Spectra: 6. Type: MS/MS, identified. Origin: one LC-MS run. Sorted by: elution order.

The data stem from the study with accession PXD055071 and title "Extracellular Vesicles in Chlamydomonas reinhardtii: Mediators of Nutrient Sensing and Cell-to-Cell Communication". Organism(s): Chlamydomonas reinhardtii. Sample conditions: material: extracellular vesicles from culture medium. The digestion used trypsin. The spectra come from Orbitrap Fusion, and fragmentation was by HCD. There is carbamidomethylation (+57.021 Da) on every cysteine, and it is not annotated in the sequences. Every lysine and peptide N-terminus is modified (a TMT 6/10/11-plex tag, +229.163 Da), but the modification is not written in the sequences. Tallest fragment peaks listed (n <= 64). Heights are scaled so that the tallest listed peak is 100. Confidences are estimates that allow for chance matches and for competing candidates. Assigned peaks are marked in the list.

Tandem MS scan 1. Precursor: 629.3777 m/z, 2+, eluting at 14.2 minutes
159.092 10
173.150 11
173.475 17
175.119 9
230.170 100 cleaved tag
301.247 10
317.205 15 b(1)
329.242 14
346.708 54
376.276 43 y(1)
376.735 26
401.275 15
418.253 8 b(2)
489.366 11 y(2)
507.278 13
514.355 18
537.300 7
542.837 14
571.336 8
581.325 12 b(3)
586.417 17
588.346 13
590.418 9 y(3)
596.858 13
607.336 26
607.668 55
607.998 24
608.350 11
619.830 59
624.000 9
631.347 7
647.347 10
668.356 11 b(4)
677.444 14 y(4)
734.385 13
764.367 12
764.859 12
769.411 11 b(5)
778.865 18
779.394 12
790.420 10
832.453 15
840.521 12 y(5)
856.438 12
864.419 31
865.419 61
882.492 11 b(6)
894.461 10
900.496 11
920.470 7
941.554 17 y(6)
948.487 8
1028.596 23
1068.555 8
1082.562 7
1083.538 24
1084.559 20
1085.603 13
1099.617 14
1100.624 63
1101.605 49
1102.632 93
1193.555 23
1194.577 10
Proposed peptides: {"STYSTLK": 0.90}
PTMs: only the fixed ones
Calculated monoisotopic mass: 1256.7382 Da
Precursor error: +2.1 ppm
Bond coverage: 6 of 6
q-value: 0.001
Organism: Chlamydomonas reinhardtii

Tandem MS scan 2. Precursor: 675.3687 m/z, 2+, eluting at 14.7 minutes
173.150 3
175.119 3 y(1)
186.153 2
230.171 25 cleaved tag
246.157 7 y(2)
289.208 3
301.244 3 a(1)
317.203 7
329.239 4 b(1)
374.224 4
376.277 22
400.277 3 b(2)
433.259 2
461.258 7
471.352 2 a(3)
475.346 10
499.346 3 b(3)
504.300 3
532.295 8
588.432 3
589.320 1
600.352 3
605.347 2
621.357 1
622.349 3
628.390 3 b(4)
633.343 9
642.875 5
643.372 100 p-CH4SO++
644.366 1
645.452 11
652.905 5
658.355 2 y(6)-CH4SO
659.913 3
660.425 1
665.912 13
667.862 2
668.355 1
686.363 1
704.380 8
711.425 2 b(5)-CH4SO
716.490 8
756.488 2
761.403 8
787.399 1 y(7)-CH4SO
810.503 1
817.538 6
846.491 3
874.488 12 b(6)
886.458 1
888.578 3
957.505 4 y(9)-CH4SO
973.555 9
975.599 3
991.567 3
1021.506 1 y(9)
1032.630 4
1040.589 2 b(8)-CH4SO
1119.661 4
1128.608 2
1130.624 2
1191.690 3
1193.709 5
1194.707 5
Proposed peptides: {"VAVEM[+15.9949]VTEAR": 0.90}
PTMs: oxidation on M5
Calculated monoisotopic mass: 1348.7223 Da
Precursor error: +0.4 ppm
Bond coverage: 7 of 9
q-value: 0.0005
Organism: Chlamydomonas reinhardtii
Probably mixed in: SGSATAGLVK (2+), giving 374.224 (b(2)), 376.277 (y(1)), 461.258 (b(3)), 475.346 (y(2)), 532.295 (b(4)), 588.432 (y(3)), 633.343 (b(5)), 645.452 (y(4)), 704.380 (b(6)), 716.490 (y(5)), 761.403 (b(7)), 817.538 (y(6)), 888.578 (y(7)), 973.555 (b(9)), 1032.630 (y(9))

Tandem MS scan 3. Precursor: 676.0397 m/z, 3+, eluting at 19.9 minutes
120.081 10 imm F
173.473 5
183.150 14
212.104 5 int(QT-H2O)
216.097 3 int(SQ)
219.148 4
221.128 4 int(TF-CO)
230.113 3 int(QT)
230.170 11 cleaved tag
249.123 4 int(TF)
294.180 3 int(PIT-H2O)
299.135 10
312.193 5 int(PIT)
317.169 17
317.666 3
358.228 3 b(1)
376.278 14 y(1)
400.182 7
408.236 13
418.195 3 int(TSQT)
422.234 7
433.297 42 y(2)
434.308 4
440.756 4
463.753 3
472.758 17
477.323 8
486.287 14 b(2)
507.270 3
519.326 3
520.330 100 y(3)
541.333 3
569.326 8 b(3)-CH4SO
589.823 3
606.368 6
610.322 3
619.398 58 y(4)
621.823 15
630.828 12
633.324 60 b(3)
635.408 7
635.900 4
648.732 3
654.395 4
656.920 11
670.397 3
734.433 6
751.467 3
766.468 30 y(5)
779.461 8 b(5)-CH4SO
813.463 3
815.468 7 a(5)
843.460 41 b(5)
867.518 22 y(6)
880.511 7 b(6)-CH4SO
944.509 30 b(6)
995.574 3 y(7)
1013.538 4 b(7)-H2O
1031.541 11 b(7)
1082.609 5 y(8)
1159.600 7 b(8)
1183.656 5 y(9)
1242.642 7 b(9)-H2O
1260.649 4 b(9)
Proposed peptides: {"QQM[+15.9949]PITSQTFVSGK": 0.99}
PTMs: oxidation on M3
Calculated monoisotopic mass: 2025.0971 Da
Precursor error: +0.1 ppm
Bond coverage: 12 of 13
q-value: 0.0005
Organism: Chlamydomonas reinhardtii

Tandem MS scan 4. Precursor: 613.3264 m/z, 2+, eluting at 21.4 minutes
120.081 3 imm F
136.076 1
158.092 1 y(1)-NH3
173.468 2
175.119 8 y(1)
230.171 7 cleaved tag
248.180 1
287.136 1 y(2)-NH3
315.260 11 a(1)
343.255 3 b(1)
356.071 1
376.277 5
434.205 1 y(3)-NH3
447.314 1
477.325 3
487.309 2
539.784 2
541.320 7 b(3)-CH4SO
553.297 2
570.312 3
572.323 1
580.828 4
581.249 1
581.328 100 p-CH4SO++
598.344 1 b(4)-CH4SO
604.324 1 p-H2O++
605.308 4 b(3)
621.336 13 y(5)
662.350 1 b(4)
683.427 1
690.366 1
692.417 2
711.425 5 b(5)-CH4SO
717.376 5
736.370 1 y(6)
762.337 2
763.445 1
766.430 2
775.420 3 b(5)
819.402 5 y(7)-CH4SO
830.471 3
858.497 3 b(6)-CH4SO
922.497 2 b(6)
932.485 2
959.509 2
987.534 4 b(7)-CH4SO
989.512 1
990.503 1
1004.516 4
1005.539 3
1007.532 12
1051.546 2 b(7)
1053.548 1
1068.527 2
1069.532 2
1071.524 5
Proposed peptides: {"IM[+15.9949]DGLFER": 0.99}
PTMs: oxidation on M2
Calculated monoisotopic mass: 1224.6375 Da
Precursor error: +0.6 ppm
Bond coverage: 7 of 7
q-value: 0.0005
Organism: Chlamydomonas reinhardtii

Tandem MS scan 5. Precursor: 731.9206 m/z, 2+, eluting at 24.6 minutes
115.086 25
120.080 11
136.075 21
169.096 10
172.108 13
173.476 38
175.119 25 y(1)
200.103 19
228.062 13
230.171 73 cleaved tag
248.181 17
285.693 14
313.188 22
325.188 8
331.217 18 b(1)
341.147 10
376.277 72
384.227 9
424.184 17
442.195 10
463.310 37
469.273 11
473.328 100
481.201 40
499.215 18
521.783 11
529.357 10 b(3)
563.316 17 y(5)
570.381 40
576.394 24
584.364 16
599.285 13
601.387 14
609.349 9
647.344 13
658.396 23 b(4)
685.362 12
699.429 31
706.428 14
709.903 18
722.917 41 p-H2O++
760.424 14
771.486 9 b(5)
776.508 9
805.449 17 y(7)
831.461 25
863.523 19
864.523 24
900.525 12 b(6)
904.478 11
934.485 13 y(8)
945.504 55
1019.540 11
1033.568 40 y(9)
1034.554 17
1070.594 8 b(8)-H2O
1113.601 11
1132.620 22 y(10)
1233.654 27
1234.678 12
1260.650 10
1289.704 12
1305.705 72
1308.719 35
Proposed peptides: {"TVVELETSLSR": 0.99}
PTMs: only the fixed ones
Calculated monoisotopic mass: 1461.8242 Da
Precursor error: +1.7 ppm
Bond coverage: 7 of 10
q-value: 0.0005
Organism: Chlamydomonas reinhardtii

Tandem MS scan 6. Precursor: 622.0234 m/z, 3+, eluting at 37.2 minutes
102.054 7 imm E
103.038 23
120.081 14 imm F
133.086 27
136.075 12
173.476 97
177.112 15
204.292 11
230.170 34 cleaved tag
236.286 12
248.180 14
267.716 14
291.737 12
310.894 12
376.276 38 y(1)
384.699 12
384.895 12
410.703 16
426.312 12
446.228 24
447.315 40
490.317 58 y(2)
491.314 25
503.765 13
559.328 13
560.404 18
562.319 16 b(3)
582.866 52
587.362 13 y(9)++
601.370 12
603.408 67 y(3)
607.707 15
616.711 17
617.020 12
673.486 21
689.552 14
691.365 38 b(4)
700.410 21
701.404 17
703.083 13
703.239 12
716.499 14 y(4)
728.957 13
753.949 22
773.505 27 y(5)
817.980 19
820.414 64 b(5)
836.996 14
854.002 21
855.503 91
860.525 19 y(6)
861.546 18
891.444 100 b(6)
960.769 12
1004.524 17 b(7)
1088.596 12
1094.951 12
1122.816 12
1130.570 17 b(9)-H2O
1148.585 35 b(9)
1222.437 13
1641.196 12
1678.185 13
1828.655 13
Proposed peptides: {"NAFEEALSGILNK": 0.99}
PTMs: only the fixed ones
Calculated monoisotopic mass: 1863.0508 Da
Precursor error: -1.3 ppm
Bond coverage: 10 of 12
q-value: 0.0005
Organism: Chlamydomonas reinhardtii